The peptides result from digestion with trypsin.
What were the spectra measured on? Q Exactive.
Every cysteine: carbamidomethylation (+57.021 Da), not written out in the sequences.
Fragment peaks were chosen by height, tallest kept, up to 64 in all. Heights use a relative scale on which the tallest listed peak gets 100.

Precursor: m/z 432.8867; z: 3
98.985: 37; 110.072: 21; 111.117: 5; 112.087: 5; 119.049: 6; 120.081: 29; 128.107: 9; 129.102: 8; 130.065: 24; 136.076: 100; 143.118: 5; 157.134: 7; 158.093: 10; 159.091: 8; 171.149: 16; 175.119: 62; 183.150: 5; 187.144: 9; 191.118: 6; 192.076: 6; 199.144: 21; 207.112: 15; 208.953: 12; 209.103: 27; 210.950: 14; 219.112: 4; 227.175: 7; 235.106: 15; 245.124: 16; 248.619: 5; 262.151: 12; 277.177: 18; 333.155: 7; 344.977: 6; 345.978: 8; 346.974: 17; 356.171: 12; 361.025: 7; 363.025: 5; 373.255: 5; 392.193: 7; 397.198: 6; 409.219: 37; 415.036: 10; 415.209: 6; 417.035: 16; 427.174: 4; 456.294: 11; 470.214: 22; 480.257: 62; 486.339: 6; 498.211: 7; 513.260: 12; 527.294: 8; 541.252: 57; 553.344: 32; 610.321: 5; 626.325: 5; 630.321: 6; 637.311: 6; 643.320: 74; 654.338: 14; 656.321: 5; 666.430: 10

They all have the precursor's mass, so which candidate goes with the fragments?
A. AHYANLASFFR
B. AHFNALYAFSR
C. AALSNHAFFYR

Candidate B. b and y ions with a match: 2 for A, 10 for B and 1 for C.

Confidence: 0.99
Matched peaks:
110.07,Imm-H
112.09,Imm-R-NH3
120.08,Imm-F
136.08,Imm-Y
158.09,y1-NH3
175.12,y1
191.12,internal-AF-CO
207.11,internal-YA-CO
209.10,b2
219.11,internal-AF
235.11,internal-YA
245.12,y2-NH3
262.15,y2
333.16,internal-FNA
356.17,b3
392.19,y3-NH3
409.22,y3
470.21,b4
480.26,y4
513.26,a5
541.25,b5
637.31,b6-NH3
643.32,y5
654.34,b6